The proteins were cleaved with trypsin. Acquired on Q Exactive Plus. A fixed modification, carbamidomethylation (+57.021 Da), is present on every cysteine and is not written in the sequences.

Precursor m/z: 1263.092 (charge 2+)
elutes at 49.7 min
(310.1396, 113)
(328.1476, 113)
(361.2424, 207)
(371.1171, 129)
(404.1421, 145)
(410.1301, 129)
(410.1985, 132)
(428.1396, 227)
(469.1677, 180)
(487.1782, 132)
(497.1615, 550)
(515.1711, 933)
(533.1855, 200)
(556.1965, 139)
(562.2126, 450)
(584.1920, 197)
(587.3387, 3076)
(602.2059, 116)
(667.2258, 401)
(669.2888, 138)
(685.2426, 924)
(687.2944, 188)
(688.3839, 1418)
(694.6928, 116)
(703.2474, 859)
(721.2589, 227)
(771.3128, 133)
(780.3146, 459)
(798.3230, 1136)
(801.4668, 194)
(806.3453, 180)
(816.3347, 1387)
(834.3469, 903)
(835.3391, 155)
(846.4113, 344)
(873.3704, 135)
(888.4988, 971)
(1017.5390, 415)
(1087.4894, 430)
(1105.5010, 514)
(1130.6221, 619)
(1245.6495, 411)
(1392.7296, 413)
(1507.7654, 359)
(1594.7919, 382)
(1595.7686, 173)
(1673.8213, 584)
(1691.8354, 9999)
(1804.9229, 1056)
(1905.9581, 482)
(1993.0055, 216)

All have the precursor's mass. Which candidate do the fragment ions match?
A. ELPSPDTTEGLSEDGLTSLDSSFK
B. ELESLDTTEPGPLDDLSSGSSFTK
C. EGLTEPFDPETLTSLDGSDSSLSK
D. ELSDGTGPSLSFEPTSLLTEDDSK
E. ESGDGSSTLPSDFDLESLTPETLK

Best fit: E

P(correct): 99%
Peak assignments: internal-TPE-H2O at 310.1396; internal-TPE at 328.1476; y3 at 361.2424; b4-H2O at 371.1171; b5-H2O at 428.1396; b6-H2O at 515.1711; b6 at 533.1855; internal-PSDFD at 562.2126; y5 at 587.3387; b7-H2O at 602.2059; y6 at 688.3839; b8-H2O at 703.2474; b8 at 721.2589; y7 at 801.4668; a9 at 806.3453; b9-H2O at 816.3347; b9 at 834.3469; y15++ at 846.4113; y8 at 888.4988; y9 at 1017.5390; y10 at 1130.6221; y11 at 1245.6495; y12 at 1392.7296; y13 at 1507.7654; y14 at 1594.7919; y15-H2O at 1673.8213; y15 at 1691.8354; y16 at 1804.9229; y17 at 1905.9581; y18 at 1993.0055